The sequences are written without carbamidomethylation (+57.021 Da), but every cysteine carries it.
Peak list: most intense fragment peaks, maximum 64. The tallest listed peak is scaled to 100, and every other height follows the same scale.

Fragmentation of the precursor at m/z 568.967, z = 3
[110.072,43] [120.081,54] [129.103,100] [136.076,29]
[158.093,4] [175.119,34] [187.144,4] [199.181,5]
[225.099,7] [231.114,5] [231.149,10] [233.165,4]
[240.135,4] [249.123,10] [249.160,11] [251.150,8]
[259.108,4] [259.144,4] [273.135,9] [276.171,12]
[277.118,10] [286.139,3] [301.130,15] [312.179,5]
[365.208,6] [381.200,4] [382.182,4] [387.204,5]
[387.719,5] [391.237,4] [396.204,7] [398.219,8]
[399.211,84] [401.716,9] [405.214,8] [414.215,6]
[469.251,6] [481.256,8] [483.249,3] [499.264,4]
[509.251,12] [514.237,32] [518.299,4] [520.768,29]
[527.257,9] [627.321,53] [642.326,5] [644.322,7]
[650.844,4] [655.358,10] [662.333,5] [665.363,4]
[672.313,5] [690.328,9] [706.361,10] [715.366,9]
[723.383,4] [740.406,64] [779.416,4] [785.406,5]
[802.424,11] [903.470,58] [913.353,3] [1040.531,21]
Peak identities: immonium H 110.072, immonium F 120.081, immonium Y 136.076, y1-NH3 158.093, y1 175.119, int(SH) 225.099, int(EF-CO) 249.123, int(IH) 251.150, int(EF-H2O) 259.108, b2-NH3 259.144, int(HY-CO) 273.135, b2 276.171, int(EF) 277.118, int(HY) 301.130, y2 312.179, y3-H2O 381.200, y3-NH3 382.182, b3-H2O 387.204, int(FIH) 398.219, y3 399.211, b6^2 401.716, b3 405.214, int(IHY) 414.215, b7^2 483.249, y4 514.237, int(KEFI) 518.299, y8^2 520.768, y5 627.321, y10-NH3^2 642.326, y10^2 650.844, b5 665.363, y11-H2O^2 706.361, y11^2 715.366, y6-NH3 723.383, y6 740.406, y12^2 779.416, b6-NH3 785.406, b6 802.424, y7 903.470, y8 1040.531
Peptide: FKEFIHYLLDSHR - secure
Modified residues: none
Elemental formula: C81H117N21O20
Bonds covered: 11 of 12
Protein: Carbohydrate sulfotransferase 9 (CHST9, Q7L1S5)
Residues: 330-342
Protein's organism: Homo sapiens
Precursor neutral mass: 1703.879 Da

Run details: The sample originates from Homo sapiens. Peptides were produced with trypsin as the protease. Fragmentation = HCD.